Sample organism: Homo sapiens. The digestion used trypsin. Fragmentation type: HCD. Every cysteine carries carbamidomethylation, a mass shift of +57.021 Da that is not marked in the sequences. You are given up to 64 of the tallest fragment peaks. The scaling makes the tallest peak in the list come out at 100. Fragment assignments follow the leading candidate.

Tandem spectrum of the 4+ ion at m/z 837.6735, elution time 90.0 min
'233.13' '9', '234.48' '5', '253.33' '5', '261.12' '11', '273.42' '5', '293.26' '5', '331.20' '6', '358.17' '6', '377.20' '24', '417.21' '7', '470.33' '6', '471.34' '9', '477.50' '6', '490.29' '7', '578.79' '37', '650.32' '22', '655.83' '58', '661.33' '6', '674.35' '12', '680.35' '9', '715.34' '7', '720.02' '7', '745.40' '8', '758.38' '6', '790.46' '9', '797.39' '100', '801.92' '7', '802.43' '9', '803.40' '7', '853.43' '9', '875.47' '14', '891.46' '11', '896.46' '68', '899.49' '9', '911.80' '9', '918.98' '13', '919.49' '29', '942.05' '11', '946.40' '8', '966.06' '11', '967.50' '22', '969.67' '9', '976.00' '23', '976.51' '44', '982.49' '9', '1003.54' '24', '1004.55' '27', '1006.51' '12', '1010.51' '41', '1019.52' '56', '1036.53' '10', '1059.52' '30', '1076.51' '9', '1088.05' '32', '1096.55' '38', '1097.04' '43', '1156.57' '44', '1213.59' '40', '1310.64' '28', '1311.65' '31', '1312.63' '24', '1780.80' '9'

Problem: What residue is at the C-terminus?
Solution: K, that is, lysine.

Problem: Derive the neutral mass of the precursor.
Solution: 3346.665 Da; that is (m/z − 1.00728) times 4.

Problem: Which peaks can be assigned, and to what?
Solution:
y3 +TEK	377.20
y4 +I	490.29
y5 +C	650.32
y6 +F	797.39
y7 +V	896.46
y8 +Y	1059.52
y9 +P	1156.57
y9++	578.79
y10 +G	1213.59
y11 +P	1310.64
y11++	655.83
b9	1003.54
b14++	801.92
b15++ +F	875.47
b16++ +S	918.98
b17++ +N	976.00
b18++ +S	1019.52
b20++ +PG	1096.55
b17-NH3++	967.50
b18-H2O++	1010.51
b20-NH3++	1088.05
int. PY-CO	233.13
int. PY	261.12
int. GPYV	417.21
b17++ iso1	976.51
b9 iso1	1004.55
y11 iso1	1311.65

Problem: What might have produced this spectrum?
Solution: KLGISFLEDLTDRNFSNSPGPYVFCITEK, probability 99%

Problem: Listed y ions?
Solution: y3, y4, y5, y6, y7, y8, y9, y10 and y11.

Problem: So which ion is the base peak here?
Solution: mz=797.39; ion=y6; description=the last 6 residues (FCITEK), charge 1+

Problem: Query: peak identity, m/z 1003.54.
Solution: What appears at m/z 1003.54 is b9, namely the first 9 residues (KLGISFLED), charge 1+.

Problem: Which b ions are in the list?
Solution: b9, b14, b15, b16, b17, b18 and b20.